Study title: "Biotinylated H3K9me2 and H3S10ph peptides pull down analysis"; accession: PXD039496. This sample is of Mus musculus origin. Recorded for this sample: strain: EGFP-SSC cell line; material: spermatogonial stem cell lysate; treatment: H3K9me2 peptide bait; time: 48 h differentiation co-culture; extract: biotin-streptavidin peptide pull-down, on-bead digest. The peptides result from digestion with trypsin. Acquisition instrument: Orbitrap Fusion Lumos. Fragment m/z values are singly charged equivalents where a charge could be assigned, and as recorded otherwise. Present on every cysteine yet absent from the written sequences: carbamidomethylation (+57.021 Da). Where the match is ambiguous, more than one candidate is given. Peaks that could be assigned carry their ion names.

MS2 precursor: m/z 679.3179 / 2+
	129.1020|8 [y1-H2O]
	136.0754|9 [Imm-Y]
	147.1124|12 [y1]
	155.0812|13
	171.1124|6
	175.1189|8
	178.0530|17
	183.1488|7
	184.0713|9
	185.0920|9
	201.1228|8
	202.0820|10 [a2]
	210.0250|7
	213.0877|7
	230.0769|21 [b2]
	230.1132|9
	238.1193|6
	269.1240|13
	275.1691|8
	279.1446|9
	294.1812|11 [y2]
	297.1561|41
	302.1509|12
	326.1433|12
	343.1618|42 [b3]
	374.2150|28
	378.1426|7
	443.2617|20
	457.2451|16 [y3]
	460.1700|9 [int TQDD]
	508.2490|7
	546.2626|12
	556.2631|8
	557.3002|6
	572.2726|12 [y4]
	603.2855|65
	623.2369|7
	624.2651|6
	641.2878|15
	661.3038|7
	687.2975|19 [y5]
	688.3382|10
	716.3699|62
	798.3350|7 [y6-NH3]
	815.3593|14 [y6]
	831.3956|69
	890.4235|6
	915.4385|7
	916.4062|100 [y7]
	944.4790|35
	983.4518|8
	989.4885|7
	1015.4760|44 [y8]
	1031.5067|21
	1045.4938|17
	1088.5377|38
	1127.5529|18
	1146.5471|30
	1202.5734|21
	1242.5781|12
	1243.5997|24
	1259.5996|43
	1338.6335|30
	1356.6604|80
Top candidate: NS[+27.9949]LVTQDDYFK
Confidence in the match: likely, 75%
Could also be: [+27.9949]-NSLVTQDDYFK - unlikely, 10%
Too few site-determining ions to place the modification firmly.
Neutral mass: 1356.621 Da